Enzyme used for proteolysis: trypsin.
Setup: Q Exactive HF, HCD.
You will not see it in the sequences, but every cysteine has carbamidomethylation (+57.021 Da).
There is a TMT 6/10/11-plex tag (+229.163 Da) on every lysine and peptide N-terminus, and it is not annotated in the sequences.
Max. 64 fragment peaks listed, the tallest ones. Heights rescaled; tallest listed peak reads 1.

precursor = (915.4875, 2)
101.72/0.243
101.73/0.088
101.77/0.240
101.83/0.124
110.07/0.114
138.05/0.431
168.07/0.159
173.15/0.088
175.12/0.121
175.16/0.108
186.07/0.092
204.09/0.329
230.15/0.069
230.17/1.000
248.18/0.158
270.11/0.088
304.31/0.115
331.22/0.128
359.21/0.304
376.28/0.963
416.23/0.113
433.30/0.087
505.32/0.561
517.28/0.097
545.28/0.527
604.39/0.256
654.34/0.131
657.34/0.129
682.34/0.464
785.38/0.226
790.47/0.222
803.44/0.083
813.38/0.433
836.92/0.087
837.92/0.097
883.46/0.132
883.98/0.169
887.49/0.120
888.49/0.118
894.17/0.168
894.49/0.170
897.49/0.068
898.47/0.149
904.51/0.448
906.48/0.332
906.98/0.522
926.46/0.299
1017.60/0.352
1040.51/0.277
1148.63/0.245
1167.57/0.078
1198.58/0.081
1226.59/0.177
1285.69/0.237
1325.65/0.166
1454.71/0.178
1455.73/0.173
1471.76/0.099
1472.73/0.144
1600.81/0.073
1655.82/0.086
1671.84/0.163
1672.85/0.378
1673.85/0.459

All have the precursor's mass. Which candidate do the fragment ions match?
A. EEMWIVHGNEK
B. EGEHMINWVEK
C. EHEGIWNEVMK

B. Totals of matched b and y ions: 6 for A, 19 for B and 6 for C.

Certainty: confident
Identified fragments: 230.17 -> tag ion, 376.28 -> y1, 505.32 -> y2, 545.28 -> b3, 906.98 -> precursor-NH3++, 682.34 -> b4, 904.51 -> y5, 813.38 -> b5, 1017.60 -> y6, 906.48 -> precursor-H2O++, 359.21 -> b1, 926.46 -> b6, 1040.51 -> b7, 604.39 -> y3, 1148.63 -> y7, 1285.69 -> y8, 785.38 -> a5, 790.47 -> y4, 1454.71 -> b10, 1226.59 -> b8, 1325.65 -> b9, 898.47 -> a6, 654.34 -> a4, 331.22 -> a1, 887.49 -> y5-NH3, 110.07 -> immonium H, 416.23 -> b2, 1471.76 -> y10, 517.28 -> a3